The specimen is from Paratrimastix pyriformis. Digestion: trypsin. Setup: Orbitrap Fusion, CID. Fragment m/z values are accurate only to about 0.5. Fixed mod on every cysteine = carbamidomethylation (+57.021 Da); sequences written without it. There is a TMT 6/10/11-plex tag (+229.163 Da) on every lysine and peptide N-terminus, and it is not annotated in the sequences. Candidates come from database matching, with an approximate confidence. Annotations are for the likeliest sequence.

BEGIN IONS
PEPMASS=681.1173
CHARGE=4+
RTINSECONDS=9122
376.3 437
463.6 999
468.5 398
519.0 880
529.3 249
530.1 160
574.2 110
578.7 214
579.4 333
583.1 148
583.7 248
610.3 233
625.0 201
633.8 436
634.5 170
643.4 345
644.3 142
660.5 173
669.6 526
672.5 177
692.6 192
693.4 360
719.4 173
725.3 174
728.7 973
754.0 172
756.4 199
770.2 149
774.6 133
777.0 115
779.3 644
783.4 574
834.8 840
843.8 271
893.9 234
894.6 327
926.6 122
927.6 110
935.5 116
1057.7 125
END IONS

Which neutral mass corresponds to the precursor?
The value is 2720.440 Da, the product of (m/z − 1.00728) and 4.

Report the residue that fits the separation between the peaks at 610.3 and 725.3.
The spacing comes out at 115.0. That corresponds to aspartate (D), residue mass 115.0.

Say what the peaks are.
ion	m/z
y1	376.3
y3	610.3
y4	725.3
y6	935.5
y6(2+)	468.5
y7(2+)	519.0
y9(2+)	633.8
y10(2+)	669.6
y12(2+)	783.4
b5	756.4
b7	926.6
b8	1057.7
b10(2+)	643.4
b12(2+)	728.7
b13(2+)	779.3
b14(2+)	843.8
b15(2+)	893.9
y10-H2O(2+)	660.5
y12-H2O(2+)	774.6
b13-H2O(2+)	770.2
y11(2+) or b12-H2O(2+)	719.4

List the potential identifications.
VDPSQIGMVEVATETPIDFSK
Assignment confidence: 0.99
Other contenders: none

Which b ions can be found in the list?
b5, b7, b8, b10, b12, b13, b14 and b15.